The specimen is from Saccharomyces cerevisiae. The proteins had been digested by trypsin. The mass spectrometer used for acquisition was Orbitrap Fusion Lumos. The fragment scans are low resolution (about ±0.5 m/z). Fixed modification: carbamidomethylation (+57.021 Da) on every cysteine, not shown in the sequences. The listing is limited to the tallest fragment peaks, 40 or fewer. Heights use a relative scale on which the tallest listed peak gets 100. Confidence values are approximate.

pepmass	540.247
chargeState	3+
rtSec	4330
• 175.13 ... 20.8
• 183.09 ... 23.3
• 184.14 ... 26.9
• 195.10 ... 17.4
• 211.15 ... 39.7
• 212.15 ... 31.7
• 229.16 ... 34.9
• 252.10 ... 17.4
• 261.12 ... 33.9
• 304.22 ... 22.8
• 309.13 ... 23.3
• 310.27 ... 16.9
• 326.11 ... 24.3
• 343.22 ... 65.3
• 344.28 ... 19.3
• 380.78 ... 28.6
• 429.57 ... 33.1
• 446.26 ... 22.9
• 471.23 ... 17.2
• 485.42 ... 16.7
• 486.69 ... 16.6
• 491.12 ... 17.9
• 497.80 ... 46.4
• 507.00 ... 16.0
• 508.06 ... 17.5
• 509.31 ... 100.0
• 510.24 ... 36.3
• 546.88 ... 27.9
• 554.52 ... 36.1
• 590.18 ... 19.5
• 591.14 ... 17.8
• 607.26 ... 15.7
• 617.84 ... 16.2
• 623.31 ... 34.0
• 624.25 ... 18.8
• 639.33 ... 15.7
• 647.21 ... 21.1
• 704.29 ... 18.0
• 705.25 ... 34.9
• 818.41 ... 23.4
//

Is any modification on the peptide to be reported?
Yes. Modification(s): phosphorylation on S11.

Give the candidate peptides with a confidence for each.
#1 NNNALSFHNPS(+79.97)PAR (very high, 99%)

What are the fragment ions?
509.31 y5-H3PO4 or b5-H2O; 343.22 y3; 497.80 y9-H3PO4 2+ or b9-H2O 2+; 211.15 b2-H2O; 510.24 y4; 554.52 y10-H3PO4 2+; 229.16 b2; 623.31 y6-H3PO4; 429.57 y7 2+; 380.78 y7-H3PO4 2+; 326.11 b3-NH3; 304.22 y5 2+; 175.13 y1; 704.29 y6-NH3; 507.00 b9 2+; 607.26 y5

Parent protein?
ATPase histone chaperone YTA7 (YTA7, P40340), residues 294 to 307.

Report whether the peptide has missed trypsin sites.
None were missed.